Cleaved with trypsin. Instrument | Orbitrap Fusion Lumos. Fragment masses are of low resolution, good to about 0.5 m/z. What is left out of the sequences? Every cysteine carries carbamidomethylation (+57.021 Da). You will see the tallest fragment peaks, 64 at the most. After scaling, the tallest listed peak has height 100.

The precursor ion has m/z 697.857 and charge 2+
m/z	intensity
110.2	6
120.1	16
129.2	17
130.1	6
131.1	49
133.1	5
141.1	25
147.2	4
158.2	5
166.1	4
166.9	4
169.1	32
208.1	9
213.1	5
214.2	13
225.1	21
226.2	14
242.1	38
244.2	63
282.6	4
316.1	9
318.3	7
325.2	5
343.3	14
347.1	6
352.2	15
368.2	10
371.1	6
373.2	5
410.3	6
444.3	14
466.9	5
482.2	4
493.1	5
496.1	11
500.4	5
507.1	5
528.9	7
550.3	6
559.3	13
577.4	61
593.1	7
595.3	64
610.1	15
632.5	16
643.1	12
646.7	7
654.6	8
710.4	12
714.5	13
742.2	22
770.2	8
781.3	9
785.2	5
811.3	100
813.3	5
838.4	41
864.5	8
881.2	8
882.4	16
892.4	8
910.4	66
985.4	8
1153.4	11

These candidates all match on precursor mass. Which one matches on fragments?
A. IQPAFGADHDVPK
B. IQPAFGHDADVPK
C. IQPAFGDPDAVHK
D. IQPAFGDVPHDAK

A
Count the b and y ions that match: 14 for A, 12 for B, 10 for C and 10 for D.

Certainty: firm
Fragment ions:
147.2 → y1 +K
244.2 → y2 +P
343.3 → y3 +V
595.3 → y5 +HD
710.4 → y6 +D
781.3 → y7 +A
838.4 → y8 +G
985.4 → y9 +F
528.9 → y10(2+) +A
577.4 → y11(2+) +P
242.1 → b2 +IQ
410.3 → b4 +PA
129.2 → y1-H2O
325.2 → y3-H2O
632.5 → y12-H2O(2+)
225.1 → b2-NH3
214.2 → a2
110.2 → immonium H
120.1 → immonium F